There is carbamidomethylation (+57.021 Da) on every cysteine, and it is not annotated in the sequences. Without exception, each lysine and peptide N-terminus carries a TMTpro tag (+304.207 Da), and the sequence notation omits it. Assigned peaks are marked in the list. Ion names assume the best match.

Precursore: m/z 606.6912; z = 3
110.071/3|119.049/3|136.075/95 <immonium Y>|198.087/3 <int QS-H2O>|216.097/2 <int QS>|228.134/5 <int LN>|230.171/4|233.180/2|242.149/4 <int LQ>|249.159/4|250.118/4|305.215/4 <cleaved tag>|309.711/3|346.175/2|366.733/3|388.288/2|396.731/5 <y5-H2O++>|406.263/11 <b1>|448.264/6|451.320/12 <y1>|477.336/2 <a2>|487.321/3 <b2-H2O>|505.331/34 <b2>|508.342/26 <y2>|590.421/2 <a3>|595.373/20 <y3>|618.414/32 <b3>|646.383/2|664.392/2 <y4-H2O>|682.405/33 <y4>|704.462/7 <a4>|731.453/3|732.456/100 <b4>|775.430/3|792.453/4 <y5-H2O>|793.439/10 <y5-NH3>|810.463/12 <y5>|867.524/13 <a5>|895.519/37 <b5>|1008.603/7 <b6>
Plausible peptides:
- TVLNYLQSSGK: 0.99
Monoisotopic mass: 1817.0544 Da | Precursor error: -1.4 ppm | Matched intensity: 92% | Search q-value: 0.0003 | Measured neutral mass: 1817.052 Da

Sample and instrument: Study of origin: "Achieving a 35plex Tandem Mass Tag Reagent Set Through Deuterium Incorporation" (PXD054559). The biological source of the sample is Homo sapiens. The sample: material: cells. Protease: trypsin. MS2 fragmentation method: HCD.